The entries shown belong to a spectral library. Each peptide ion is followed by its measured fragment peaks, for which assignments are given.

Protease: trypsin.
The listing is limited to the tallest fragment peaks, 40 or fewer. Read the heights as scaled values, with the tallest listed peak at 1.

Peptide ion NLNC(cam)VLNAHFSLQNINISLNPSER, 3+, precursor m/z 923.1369
[
200.139 0.99 <a2>
211.107 0.06 <b2-NH3>
219.012 0.05
222.568 0.05
228.134 0.70 <b2>
243.110 0.06 <internal-QN>
260.296 0.06
261.156 0.06
275.081 0.12 <internal-NC(cam)>
342.180 0.12 <b3>
379.197 0.08
411.200 0.07
419.190 0.07
442.277 0.24
488.247 0.57 <y4>
496.764 0.07
499.049 0.07
502.205 0.08 <b4>
573.315 0.10
602.288 0.24 <y5>
664.802 0.07
715.374 0.14 <y6>
733.987 0.08
802.399 0.95 <y7>
804.401 0.09 <b14-H2O²⁺>
815.444 0.12
914.515 0.13
915.484 0.28 <y8>
917.484 0.09
1013.576 0.10
1029.528 1.00 <y9>
1047.505 0.09
1142.620 0.35 <y10>
1213.663 0.31
1256.670 0.14 <y11>
1342.700 0.32
1384.717 0.24 <y12>
1441.755 0.10
2205.643 0.09
2366.309 0.10
]
P(correct): 0.99

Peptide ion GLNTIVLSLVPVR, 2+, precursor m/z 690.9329
[
101.071 0.04
102.055 0.03
110.071 0.04
120.081 0.18
129.102 0.05
136.076 0.12
143.118 0.21 <a2>
145.097 0.04
171.113 0.12 <b2>
175.119 0.15 <y1>
188.103 0.03 <internal-NT-CO>
198.088 0.17 <internal-NT-H2O>
216.098 0.14 <internal-NT>
228.133 0.03 <internal-LN>
285.155 0.09 <b3>
294.182 0.03
311.171 0.08 <internal-LNT-H2O>
329.182 0.03 <internal-LNT>
353.217 0.04
354.212 0.15 <y3-NH3>
368.192 0.26 <b4-H2O>
371.239 0.40 <y3>
386.200 0.23 <b4>
436.254 0.04
453.281 0.04 <y4-NH3>
454.270 0.04
470.306 0.17 <y4>
471.304 0.09
481.276 0.14 <b5-H2O>
499.285 0.03 <b5>
524.568 0.03
580.347 0.03 <b6-H2O>
581.333 0.03 <b6-NH3>
583.388 0.11 <y5>
670.423 0.37 <y6>
783.509 0.47 <y7>
805.370 0.03
882.577 1.00 <y8>
995.660 0.20 <y9>
1096.705 0.08 <y10>
]
P(correct): 0.99